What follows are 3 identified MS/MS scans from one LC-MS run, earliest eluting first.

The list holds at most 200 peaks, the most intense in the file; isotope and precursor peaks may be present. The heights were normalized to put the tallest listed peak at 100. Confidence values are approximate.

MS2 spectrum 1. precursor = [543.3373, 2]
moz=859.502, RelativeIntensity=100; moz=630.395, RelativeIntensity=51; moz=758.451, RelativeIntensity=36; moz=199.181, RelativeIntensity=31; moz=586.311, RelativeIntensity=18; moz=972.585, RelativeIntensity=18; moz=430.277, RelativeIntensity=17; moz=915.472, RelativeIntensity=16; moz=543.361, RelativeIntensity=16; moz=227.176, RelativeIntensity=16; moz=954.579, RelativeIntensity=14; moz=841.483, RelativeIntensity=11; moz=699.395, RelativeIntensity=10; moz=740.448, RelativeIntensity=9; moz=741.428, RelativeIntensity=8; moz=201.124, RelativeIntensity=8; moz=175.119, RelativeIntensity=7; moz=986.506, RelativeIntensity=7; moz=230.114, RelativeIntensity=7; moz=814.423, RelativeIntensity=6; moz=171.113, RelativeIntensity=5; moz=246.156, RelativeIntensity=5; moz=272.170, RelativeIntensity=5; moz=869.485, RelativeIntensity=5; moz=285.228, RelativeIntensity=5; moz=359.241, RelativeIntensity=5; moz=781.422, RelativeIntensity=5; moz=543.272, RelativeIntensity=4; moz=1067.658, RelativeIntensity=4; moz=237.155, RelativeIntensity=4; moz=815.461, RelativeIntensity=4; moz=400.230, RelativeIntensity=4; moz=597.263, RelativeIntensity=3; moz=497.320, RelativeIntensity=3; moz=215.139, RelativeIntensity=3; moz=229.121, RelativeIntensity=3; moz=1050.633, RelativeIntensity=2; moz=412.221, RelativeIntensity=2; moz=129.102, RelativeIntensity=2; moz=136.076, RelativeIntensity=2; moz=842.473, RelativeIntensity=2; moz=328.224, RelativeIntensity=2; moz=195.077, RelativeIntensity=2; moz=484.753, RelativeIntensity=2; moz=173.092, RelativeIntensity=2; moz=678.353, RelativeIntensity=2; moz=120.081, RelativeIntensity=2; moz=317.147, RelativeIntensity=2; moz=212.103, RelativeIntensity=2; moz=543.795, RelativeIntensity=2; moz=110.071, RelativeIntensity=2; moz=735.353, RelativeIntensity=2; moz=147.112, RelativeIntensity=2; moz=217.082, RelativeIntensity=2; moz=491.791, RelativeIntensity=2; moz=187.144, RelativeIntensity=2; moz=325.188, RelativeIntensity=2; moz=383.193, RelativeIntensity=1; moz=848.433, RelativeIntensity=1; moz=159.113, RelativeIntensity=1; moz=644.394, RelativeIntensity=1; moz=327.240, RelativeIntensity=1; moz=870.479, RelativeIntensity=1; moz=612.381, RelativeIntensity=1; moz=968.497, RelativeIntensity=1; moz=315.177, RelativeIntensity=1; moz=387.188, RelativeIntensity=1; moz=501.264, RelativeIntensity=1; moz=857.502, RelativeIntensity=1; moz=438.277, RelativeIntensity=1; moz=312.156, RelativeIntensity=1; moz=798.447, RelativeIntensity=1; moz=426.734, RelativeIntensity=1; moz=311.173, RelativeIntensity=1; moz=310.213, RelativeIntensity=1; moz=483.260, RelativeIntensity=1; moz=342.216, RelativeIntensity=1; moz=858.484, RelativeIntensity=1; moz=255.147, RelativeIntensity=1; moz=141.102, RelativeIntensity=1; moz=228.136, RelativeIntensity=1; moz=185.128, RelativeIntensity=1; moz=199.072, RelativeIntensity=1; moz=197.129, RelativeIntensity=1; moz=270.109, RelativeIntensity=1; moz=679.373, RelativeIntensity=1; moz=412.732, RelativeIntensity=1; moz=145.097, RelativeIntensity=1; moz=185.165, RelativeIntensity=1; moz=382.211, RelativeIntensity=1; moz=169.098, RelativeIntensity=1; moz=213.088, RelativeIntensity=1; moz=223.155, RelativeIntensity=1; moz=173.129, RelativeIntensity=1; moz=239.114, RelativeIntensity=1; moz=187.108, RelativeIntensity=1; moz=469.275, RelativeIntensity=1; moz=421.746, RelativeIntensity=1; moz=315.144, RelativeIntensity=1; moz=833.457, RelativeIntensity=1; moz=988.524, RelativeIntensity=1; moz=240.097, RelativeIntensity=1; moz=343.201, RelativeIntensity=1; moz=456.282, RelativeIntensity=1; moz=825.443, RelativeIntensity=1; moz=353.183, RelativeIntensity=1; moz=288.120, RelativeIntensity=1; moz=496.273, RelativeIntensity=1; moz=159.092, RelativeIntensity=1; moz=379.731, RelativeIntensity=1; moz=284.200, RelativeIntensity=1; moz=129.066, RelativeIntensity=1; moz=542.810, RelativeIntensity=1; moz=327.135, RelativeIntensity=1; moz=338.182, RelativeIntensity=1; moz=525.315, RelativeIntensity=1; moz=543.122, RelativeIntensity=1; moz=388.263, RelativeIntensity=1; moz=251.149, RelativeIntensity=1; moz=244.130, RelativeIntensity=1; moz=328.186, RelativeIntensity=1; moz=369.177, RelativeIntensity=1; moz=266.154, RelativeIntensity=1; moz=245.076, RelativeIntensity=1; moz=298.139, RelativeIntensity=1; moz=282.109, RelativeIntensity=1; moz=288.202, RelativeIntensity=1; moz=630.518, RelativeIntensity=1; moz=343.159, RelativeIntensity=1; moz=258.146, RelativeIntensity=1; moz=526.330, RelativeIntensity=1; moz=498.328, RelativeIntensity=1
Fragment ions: 175.119 = y1 +R | 246.156 = y2 +A | 359.241 = y3 +I | 430.277 = y4 +A | 630.395 = y6 +SI | 758.451 = y7 +Q | 379.731 = y7++ | 859.502 = y8 +T | 972.585 = y9 +L | 227.176 = b2 +IL | 328.224 = b3 +T | 456.282 = b4 +Q | 342.216 = y3-NH3 | 526.330 = y5-NH3 | 612.381 = y6-H2O | 740.448 = y7-H2O | 741.428 = y7-NH3 | 841.483 = y8-H2O | 842.473 = y8-NH3 | 954.579 = y9-H2O | 310.213 = b3-H2O | 199.181 = a2 | 173.129 = internal SI-CO | 185.128 = internal IA | 187.144 = internal LT-CO | 197.129 = internal LT-H2O | 201.124 = internal SI | 212.103 = internal TQ-H2O | 215.139 = internal LT | 230.114 = internal TQ | 317.147 = internal TQS
Putative peptide: ILTQSIAIAR (confidence 99%)
Probably co-isolated: VATDIWQPR, charge 2, m/z 543.29; its peaks: 171.113 = b2 | 272.170 = y2 | 387.188 = b4 | 400.230 = y3 | 586.311 = y4 | 699.395 = y5 | 814.423 = y6 | 915.472 = y7 | 986.506 = y8

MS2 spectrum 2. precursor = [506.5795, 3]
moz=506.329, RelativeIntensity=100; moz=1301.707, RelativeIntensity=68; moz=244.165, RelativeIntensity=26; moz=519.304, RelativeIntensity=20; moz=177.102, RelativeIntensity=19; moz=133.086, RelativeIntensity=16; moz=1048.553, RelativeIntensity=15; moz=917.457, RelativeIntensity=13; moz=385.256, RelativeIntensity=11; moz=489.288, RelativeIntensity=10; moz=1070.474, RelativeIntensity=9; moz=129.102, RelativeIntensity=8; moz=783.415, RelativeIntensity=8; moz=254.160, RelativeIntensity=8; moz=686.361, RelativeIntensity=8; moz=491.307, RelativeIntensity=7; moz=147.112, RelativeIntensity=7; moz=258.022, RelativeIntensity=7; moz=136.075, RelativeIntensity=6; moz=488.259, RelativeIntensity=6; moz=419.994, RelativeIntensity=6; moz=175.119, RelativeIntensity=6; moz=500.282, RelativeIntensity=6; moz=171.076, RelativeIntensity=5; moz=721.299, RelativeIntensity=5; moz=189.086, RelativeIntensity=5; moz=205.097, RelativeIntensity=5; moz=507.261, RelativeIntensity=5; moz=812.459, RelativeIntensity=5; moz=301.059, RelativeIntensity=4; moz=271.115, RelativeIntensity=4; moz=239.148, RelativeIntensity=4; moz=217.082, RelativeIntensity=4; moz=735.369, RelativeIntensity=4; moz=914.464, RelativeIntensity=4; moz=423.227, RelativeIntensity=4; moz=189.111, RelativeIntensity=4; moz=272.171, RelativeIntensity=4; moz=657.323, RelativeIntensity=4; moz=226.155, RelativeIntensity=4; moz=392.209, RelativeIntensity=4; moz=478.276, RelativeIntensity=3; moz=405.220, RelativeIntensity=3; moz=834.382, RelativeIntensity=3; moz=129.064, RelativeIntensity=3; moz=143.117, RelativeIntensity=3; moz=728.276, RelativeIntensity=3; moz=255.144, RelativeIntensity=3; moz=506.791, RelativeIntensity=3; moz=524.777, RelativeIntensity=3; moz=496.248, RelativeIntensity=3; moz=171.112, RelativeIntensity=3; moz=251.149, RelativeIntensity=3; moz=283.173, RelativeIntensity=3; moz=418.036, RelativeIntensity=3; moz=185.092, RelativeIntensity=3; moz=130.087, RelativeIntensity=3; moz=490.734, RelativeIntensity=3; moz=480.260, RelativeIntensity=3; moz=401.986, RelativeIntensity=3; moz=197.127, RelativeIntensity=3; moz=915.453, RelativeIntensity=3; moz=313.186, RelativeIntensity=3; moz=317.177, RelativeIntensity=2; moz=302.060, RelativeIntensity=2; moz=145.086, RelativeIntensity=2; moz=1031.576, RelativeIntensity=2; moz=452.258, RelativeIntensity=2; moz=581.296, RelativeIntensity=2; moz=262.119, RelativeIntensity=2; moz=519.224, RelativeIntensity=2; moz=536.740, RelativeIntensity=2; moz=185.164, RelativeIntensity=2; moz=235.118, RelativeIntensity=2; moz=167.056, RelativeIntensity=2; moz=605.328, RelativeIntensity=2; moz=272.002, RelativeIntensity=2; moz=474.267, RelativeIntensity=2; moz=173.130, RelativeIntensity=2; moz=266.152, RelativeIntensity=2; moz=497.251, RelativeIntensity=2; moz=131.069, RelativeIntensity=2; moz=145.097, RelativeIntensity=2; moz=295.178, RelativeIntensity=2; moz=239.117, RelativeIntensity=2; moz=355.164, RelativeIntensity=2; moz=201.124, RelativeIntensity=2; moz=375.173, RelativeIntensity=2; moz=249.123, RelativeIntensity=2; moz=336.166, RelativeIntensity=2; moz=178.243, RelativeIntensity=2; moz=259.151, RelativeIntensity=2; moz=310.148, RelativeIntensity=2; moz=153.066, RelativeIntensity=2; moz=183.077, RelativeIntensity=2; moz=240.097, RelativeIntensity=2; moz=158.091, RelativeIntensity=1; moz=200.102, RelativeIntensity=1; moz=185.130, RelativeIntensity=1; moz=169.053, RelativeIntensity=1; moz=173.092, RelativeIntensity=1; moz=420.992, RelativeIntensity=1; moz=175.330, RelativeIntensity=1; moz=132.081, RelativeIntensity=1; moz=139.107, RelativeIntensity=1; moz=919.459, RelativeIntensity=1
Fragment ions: 147.112 = y1 +K | 244.165 = y2 +P | 519.224 = y4 +C(cam)D | 721.299 = y6 +AM | 834.382 = y7 +L | 657.323 = y12++ | 205.097 = b2 +GF | 262.119 = b3 +G | 129.102 = y1-H2O | 130.087 = y1-NH3 | 226.155 = y2-H2O | 177.102 = a2
Putative peptide: GFGIATHLAMC(cam)DPK (confidence 99%)

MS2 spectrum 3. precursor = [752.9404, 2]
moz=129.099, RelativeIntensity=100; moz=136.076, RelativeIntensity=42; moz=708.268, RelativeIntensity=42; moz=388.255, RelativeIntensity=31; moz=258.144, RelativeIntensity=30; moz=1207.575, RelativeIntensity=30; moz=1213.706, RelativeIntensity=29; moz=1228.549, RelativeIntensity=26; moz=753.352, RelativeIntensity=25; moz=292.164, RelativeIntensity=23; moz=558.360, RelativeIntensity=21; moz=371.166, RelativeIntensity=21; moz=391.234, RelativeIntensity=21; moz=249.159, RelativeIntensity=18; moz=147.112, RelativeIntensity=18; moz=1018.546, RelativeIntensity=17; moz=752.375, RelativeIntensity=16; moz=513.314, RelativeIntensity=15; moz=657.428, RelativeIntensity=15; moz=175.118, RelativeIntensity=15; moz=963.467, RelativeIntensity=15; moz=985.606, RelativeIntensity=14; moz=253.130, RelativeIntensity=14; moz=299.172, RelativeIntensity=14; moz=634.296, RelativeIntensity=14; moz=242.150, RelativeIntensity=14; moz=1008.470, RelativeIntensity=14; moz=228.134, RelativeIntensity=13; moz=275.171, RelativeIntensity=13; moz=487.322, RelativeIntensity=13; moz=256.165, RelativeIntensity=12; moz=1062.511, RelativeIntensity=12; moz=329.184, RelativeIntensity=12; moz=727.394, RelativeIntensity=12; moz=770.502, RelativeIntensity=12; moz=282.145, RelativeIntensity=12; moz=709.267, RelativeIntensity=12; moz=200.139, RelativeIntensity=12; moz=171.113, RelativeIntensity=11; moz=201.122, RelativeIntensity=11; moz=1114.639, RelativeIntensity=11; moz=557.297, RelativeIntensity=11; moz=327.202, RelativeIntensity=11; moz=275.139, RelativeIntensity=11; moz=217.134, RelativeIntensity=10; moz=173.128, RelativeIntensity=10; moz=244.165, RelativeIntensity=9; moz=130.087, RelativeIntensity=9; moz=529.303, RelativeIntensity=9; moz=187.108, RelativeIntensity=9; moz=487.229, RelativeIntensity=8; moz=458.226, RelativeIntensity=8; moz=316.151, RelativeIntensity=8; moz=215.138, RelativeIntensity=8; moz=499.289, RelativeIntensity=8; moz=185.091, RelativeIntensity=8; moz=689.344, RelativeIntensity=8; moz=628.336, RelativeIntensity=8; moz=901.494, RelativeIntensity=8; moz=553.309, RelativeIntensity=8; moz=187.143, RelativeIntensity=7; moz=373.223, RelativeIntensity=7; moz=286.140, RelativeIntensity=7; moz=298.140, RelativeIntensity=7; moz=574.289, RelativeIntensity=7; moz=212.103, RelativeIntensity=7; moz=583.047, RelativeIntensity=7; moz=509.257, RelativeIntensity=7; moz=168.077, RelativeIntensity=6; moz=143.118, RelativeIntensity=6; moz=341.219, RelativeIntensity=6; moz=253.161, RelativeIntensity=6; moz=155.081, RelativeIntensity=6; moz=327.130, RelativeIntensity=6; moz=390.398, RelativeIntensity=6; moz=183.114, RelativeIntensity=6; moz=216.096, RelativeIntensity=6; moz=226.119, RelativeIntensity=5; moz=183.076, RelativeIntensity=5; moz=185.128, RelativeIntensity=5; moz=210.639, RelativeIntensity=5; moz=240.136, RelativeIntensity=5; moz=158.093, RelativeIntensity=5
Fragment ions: 147.112 = y1 +K | 275.171 = y2 +Q | 388.255 = y3 +L | 487.322 = y4 +V | 558.360 = y5 +A | 657.428 = y6 +V | 770.502 = y7 +L | 985.606 = y9 +SQ | 1114.639 = y10 +E | 1213.706 = y11 +V | 292.164 = b2 +YK | 391.234 = b3 +V | 1018.546 = b9 | 130.087 = y1-NH3 | 258.144 = y2-NH3 | 275.139 = b2-NH3 | 373.223 = b3-H2O | 298.140 = internal VES-H2O | 316.151 = internal VES | 329.184 = internal SQL | 341.219 = internal QLV | 458.226 = internal ESQL | 136.076 = imm. Y
Putative peptide: YKVESQLVAVLQK (confidence 99%)

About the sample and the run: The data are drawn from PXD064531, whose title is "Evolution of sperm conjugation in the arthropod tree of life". Proteins were digested with trypsin. Mass spectrometer used: Orbitrap Fusion Lumos.